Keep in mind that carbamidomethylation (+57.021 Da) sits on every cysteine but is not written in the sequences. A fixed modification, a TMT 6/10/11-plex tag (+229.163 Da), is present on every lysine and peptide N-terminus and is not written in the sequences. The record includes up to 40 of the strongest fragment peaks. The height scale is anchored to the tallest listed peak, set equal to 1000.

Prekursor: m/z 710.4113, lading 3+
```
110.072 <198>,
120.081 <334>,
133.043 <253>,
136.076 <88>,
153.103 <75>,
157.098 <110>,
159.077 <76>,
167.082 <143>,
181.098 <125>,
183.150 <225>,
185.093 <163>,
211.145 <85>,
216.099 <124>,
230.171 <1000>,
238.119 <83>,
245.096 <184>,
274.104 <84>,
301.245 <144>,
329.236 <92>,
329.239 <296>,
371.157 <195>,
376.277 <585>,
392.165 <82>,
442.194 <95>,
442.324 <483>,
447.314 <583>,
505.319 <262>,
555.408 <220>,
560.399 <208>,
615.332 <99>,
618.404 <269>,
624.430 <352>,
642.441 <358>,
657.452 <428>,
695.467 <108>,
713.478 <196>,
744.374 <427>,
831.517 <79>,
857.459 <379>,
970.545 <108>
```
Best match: QQEELLSQLNVLEK (0.99)
Mods: only the fixed ones
Calculated mass: 2128.2145 Da
Mass error: -1.2 ppm
Intensity explained: 34%
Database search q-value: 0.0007
Protein: Kinesin-like protein KIF15 (KIF15, Q9NS87)
Organism: Homo sapiens
Identified fragments: 376.277 is y1, 505.319 is y2, 618.404 is y3, 831.517 is y5, 615.332 is b3, 744.374 is b4, 857.459 is b5, 970.545 is b6, 230.171 is whole tag

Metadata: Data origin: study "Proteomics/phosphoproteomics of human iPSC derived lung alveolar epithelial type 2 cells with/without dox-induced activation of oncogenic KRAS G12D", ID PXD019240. The sample under study is from Homo sapiens. Recorded for this sample: strain: iPSC line with NKX2-1 GFP and SFTPC tdTomato reporters; material: iPSC-derived alveolar epithelial type 2 cells; genotype: doxycycline-inducible KRAS G12D in AAVS1; extract: whole proteome; tmt mix: doxycycline vs vehicle. Proteolysis: trypsin. Note that the instrument was Q Exactive HF-X. The peak lists were processed by MaxQuant, which moves fragments of known charge to their 1+ m/z.